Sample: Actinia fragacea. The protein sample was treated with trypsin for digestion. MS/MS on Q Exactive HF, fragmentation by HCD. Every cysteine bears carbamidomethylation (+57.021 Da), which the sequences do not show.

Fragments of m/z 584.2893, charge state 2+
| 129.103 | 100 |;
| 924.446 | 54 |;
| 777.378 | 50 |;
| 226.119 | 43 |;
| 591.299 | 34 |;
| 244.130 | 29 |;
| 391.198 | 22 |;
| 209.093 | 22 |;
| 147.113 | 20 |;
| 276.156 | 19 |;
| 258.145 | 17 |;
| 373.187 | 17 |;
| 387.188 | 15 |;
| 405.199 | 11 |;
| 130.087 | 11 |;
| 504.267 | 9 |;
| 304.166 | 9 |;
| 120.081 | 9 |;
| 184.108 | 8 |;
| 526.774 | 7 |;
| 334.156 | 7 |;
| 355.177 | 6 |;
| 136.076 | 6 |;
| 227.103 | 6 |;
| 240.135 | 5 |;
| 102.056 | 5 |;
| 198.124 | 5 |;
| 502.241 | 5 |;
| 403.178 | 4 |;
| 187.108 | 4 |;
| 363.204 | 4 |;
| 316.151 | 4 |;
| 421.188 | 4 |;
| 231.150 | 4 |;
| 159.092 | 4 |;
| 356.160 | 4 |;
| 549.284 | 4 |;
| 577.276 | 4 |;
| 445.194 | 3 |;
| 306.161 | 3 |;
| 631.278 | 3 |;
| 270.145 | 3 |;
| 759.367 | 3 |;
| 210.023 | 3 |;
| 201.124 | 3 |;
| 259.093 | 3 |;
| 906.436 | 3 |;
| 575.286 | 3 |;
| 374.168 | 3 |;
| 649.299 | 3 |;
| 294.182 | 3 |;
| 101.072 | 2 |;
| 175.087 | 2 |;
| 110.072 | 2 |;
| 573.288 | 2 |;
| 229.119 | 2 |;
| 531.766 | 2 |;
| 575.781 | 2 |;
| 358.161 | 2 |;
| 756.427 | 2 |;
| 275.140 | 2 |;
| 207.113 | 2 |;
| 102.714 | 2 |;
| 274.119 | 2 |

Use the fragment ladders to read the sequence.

Neutral precursor mass: 1166.564 Da, from m/z 584.2893 at charge 2+.

Beginning at water plus a proton (19.018), read the y ions from the C-terminus:
y1 147.113: +128.095 = K
y2 276.156: +129.043 = E
y3 405.199: +129.043 = E
y4 504.267: +99.068 = V
y5 591.299: +87.032 = S
y6 777.378: +186.079 = W
y7 924.446: +147.068 = F
End of the y ladder to MH+: 243.13 = maybe D + K, or R + S; order not shown

The b-ion series, read from the N-terminus, with a start of 1.007 (one proton):
b2 244.130: +243.123 = maybe D + K, or R + S; order not shown
b3 391.198: +147.068 = F
b4 577.276: +186.078 = W

That gives <243.123>FWSVEEK; these steps do not settle the rest.

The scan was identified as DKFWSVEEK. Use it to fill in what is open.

243.123: DK, 243.122 by calculation
Whole peptide: calculated 1166.561 Da, measured 1166.564.

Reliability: 99%
What each peak is: {"immonium E": 102.056, "immonium F": 120.081, "y1-18": 129.103, "y1-17": 130.087, "y1": 147.113, "immonium W": 159.092, "int SV": 187.108, "int VE-28": 201.124, "b2-18": 226.119, "b2-17": 227.103, "int VE": 229.119, "b2": 244.130, "y2-18": 258.145, "int EE": 259.093, "int WS": 274.119, "y2": 276.156, "int FW-28": 306.161, "int SVE": 316.151, "int FW": 334.156, "int VEE": 358.161, "a3": 363.204, "b3-18": 373.187, "b3-17": 374.168, "y3-18": 387.188, "b3": 391.198, "int FWS-18": 403.178, "y3": 405.199, "int FWS": 421.188, "int SVEE": 445.194, "y4": 504.267, "y8^2+": 526.774, "a4": 549.284, "y5-18": 573.288, "parent-18^2+": 575.286, "parent-17^2+": 575.781, "b4": 577.276, "y5": 591.299, "y6-18": 759.367, "y6": 777.378, "y7-18": 906.436, "y7": 924.446}